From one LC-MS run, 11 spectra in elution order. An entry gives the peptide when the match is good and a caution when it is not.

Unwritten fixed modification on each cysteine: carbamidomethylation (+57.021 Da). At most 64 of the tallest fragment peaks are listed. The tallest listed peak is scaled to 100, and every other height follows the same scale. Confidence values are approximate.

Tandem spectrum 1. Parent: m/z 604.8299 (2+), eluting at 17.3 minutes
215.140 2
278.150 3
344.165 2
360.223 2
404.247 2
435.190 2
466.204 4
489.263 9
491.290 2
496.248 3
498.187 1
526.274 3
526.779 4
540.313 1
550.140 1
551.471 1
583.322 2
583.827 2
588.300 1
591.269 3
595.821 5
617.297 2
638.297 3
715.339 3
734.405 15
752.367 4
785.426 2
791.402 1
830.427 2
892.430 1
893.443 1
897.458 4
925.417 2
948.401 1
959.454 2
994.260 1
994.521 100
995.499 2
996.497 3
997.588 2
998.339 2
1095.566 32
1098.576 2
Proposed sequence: ITPYKDSSLGK
Probability: 0.99
Lower-ranked matches: none close
Bonds covered: 7 of 10
Ion assignments:
- 404.247: y(4)
- 491.290: y(5)
- 734.405: y(7)
- 897.458: y(8)
- 994.521: y(9)
- 1095.566: y(10)
- 215.140: b(2)
- 892.430: b(8)
- 588.300: y(6)-H2O
- 595.821: precursor-H2O²⁺

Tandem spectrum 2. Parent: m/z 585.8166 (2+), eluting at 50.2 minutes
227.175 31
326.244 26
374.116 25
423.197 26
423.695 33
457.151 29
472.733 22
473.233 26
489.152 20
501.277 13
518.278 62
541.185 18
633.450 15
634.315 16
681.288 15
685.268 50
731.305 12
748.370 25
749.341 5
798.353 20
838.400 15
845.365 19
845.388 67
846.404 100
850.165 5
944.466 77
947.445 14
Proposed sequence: LIVPDDEEIK
Probability: 0.90
Lower-ranked matches: none close
Bonds covered: 3 of 9
Ion assignments:
- 518.278: y(4)
- 845.388: y(7)
- 423.197: y(7)²⁺
- 944.466: y(8)
- 472.733: y(8)²⁺
- 227.175: b(2)
- 326.244: b(3)
- 731.305: y(6)-NH3
- 374.116: internal DEE
- 473.233: y(8)²⁺+i

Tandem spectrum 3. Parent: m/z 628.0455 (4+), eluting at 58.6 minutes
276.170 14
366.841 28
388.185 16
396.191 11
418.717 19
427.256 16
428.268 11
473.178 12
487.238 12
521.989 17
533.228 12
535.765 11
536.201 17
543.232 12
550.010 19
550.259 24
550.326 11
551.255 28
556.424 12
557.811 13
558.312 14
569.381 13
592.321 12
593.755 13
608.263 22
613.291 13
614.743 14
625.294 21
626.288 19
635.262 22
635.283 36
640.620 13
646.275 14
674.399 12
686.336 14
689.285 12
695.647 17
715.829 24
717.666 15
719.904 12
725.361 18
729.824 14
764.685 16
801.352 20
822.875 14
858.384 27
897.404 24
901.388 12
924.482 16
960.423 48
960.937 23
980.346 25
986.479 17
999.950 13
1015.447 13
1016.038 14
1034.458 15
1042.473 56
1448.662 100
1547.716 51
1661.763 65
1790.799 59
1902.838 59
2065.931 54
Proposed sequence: AIELYEENVAEDFKGNHPYDR
Probability: 0.99
Lower-ranked matches: none close
Bonds covered: 10 of 20
Ion assignments:
- 550.259: y(4)
- 801.352: y(6)
- 858.384: y(7)
- 986.479: y(8)
- 1448.662: y(12)
- 1547.716: y(13)
- 1661.763: y(14)
- 1790.799: y(15)
- 960.423: y(16)²⁺
- 640.620: y(16)³⁺
- 427.256: b(4)
- 533.228: y(4)-NH3
- 715.829: y(12)-H2O²⁺
- 822.875: y(14)-NH3²⁺
- 1902.838: y(16)-NH3
- 536.201: internal YEEN

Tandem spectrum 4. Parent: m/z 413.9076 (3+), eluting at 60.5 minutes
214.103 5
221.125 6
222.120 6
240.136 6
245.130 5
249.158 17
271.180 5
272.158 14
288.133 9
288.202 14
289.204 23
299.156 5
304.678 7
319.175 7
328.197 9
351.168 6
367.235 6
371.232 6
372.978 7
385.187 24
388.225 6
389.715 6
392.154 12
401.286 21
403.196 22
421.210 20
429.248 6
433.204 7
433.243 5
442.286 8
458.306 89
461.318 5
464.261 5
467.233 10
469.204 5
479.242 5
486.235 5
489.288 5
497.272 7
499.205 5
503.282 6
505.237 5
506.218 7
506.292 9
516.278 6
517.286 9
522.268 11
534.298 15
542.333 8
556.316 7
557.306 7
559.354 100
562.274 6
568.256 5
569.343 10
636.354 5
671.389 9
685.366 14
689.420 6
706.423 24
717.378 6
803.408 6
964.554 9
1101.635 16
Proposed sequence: EKYIFTGIIR
Probability: 0.99
Lower-ranked matches: none close
Bonds covered: 7 of 9
Ion assignments:
- 288.202: y(2)
- 401.286: y(3)
- 458.306: y(4)
- 559.354: y(5)
- 706.423: y(6)
- 328.197: y(8)³⁺
- 421.210: b(3)
- 534.298: b(4)
- 271.180: y(2)-NH3
- 542.333: y(5)-NH3
- 964.554: y(8)-H2O
- 240.136: b(2)-H2O
- 403.196: b(3)-H2O
- 516.278: b(4)-H2O
- 506.292: a(4)
- 272.158: internal TGI

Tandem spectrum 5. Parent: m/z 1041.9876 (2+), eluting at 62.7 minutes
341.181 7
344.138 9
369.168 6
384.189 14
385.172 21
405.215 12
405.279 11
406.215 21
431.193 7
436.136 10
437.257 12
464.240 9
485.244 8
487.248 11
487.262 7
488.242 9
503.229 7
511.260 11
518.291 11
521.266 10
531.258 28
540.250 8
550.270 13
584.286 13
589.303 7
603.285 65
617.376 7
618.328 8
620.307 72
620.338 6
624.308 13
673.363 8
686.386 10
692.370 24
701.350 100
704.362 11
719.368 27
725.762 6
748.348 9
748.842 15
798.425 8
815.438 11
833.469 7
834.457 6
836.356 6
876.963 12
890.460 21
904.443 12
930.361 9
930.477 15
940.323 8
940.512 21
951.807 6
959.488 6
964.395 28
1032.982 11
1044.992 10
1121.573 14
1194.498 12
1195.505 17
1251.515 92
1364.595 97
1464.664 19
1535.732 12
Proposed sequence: TNVSFAVLGTEESCTGDPAK
Probability: 0.90
Lower-ranked matches: none close
Bonds covered: 6 of 19
Ion assignments:
- 487.248: y(5)
- 964.395: y(9)
- 1194.498: y(11)
- 1251.515: y(12)
- 1364.595: y(13)
- 620.307: b(6)
- 719.368: b(7)
- 384.189: b(4)-H2O
- 385.172: b(4)-NH3
- 531.258: b(5)-H2O
- 603.285: b(6)-NH3
- 701.350: b(7)-H2O
- 815.438: b(8)-NH3
- 1032.982: precursor-H2O²⁺
- 405.215: internal VSFA
- 1195.505: y(11)+i

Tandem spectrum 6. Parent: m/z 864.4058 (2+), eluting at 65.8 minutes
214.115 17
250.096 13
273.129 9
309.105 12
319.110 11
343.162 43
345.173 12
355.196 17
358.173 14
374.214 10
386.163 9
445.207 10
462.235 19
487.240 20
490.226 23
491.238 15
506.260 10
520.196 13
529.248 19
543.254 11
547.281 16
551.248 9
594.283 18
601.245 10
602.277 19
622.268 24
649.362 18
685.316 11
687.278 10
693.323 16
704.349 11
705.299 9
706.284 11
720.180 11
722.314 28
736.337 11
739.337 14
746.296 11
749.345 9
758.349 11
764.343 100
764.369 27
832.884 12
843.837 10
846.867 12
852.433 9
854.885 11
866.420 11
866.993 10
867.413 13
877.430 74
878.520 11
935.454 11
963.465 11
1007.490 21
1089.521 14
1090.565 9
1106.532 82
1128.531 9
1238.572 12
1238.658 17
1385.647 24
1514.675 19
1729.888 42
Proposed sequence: ENVFNAASTNQFSGNK
Probability: 0.60
Lower-ranked matches: none close
Ion assignments:
- 1238.572: y(12)
- 1385.647: y(13)
- 693.323: y(13)²⁺
- 343.162: b(3)
- 490.226: b(4)
- 877.430: y(8)-H2O
- 1106.532: y(11)-H2O
- 462.235: a(4)

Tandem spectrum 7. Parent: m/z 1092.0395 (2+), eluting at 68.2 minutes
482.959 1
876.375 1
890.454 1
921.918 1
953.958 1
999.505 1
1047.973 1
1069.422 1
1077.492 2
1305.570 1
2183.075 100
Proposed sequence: LHDVSQDVIVNIEDCGTLR
Probability: 0.60
Lower-ranked matches: none close
Ion assignments:
- 1077.492: y(9)
- 2183.075: precursor

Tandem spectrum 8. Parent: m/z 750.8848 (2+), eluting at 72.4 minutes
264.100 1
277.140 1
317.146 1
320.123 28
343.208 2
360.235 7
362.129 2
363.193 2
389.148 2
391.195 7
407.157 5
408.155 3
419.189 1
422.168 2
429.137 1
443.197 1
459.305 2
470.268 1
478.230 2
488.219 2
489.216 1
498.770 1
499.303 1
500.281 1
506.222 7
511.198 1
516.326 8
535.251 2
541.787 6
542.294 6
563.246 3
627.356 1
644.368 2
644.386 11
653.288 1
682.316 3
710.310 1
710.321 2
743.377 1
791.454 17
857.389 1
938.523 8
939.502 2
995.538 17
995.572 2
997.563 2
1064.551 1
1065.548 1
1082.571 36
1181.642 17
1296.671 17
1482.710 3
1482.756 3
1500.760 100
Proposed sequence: GFDVSGFFQGVGKR
Probability: 0.99
Lower-ranked matches: none close
Bonds covered: 10 of 13
Ion assignments:
- 360.235: y(3)
- 459.305: y(4)
- 516.326: y(5)
- 644.386: y(6)
- 791.454: y(7)
- 938.523: y(8)
- 995.538: y(9)
- 1082.571: y(10)
- 541.787: y(10)²⁺
- 1181.642: y(11)
- 1296.671: y(12)
- 320.123: b(3)
- 419.189: b(4)
- 506.222: b(5)
- 563.246: b(6)
- 710.310: b(7)
- 857.389: b(8)
- 343.208: y(3)-NH3
- 499.303: y(5)-NH3
- 627.356: y(6)-NH3
- 1064.551: y(10)-H2O
- 1065.548: y(10)-NH3
- 488.219: b(5)-H2O
- 391.195: a(4)
- 478.230: a(5)
- 535.251: a(6)
- 682.316: a(7)
- 1500.760: precursor
- 542.294: y(10)²⁺+i

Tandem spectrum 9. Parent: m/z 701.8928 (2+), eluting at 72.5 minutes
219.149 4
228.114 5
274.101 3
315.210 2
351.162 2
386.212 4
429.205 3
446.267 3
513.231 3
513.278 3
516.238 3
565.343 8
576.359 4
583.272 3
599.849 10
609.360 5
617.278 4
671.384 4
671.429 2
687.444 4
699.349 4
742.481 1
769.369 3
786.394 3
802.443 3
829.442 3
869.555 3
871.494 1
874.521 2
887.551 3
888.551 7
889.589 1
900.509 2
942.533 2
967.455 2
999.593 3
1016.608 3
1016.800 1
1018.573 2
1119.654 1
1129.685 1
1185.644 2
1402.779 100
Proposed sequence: DASLETVLKEVAK
Probability: 0.99
Lower-ranked matches: none close
Bonds covered: 8 of 12
Ion assignments:
- 446.267: y(4)
- 687.444: y(6)
- 887.551: y(8)
- 1016.608: y(9)
- 1129.685: y(10)
- 565.343: y(10)²⁺
- 274.101: b(3)
- 516.238: b(5)
- 617.278: b(6)
- 829.442: b(8)
- 1185.644: b(11)
- 869.555: y(8)-H2O
- 999.593: y(9)-NH3
- 599.849: y(11)-H2O²⁺
- 1402.779: precursor

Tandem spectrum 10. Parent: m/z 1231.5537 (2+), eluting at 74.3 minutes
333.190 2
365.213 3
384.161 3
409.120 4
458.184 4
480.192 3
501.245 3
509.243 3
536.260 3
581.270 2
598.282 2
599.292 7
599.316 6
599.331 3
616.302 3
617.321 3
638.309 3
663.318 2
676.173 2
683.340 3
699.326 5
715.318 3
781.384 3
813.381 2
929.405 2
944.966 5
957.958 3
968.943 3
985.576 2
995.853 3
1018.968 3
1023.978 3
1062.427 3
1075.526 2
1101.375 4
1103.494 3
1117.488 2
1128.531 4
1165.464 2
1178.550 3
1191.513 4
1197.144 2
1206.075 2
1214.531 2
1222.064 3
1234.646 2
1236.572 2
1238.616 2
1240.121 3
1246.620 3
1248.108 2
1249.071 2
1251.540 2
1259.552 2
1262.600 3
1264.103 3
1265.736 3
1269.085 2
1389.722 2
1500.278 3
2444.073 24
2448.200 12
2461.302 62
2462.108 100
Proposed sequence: TYYVATNDYLANGGDNMSFFAK
Probability: 0.60
Lower-ranked matches: none close
Ion assignments:
- 365.213: y(3)
- 599.316: y(5)
- 598.282: b(5)
- 699.326: b(6)
- 813.381: b(7)
- 509.243: b(4)-H2O

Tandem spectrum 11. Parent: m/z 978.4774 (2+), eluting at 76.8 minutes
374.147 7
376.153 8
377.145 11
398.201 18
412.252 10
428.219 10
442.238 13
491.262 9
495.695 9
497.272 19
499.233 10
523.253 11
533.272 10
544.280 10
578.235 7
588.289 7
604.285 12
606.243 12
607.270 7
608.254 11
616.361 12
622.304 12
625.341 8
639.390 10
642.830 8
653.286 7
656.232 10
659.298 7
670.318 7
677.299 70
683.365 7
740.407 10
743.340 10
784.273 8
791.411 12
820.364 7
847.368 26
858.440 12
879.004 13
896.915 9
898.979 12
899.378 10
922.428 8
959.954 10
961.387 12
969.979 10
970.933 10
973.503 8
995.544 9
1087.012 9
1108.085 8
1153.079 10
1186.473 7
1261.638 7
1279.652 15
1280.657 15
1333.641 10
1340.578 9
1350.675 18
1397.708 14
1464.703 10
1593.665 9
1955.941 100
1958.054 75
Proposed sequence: DPYMVAGNDTYINELLK
Probability: 0.90
Lower-ranked matches: none close
Bonds covered: 4 of 16
Ion assignments:
- 616.361: y(5)
- 1279.652: y(11)
- 1350.675: y(12)
- 376.153: b(3)
- 677.299: b(6)
- 1340.578: b(12)
- 1261.638: y(11)-H2O
- 1333.641: y(12)-NH3
- 659.298: b(6)-H2O
- 969.979: precursor-NH3²⁺
- 1955.941: precursor
- 1280.657: y(11)+i

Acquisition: The sample was taken from Flavobacterium johnsoniae. Sample details: medium: CYE medium. enzyme=trypsin. Acquisition instrument: timsTOF Pro.